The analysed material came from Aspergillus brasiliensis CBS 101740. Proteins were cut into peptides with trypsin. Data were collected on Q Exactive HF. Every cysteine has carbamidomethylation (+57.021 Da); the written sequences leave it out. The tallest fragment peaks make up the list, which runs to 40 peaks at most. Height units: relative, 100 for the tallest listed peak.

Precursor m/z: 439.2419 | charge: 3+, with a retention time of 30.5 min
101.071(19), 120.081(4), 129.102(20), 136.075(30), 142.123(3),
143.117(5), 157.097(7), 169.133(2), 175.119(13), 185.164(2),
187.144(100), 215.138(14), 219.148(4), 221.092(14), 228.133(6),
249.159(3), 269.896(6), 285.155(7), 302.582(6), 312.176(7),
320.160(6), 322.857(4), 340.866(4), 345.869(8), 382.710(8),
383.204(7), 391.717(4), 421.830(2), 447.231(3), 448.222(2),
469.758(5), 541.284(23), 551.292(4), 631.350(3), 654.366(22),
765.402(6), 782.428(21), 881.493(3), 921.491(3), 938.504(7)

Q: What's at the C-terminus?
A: The residue is arginine (R).

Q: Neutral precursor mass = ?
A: That works out to 1314.704 Da: (m/z − 1.00728) × 3.

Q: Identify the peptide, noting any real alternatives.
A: TLYGVQLTQHR (prob. 0.99)

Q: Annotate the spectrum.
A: 175.119 = y1, 312.176 = y2, 541.284 = y4, 654.366 = y5, 782.428 = y6, 391.717 = y6(2+), 881.493 = y7, 938.504 = y8, 469.758 = y8(2+), 551.292 = y9(2+), 215.138 = b2, 765.402 = y6-NH3, 382.710 = y6-H2O(2+), 383.204 = y6-NH3(2+), 921.491 = y8-NH3, 187.144 = a2, 129.102 = internal GV-CO, 157.097 = internal GV, 221.092 = internal YG, 228.133 = internal VQ, 285.155 = internal GVQ, 320.160 = internal YGV, 101.071 = Imm-Q, 136.075 = Imm-Y

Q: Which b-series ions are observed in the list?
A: b2.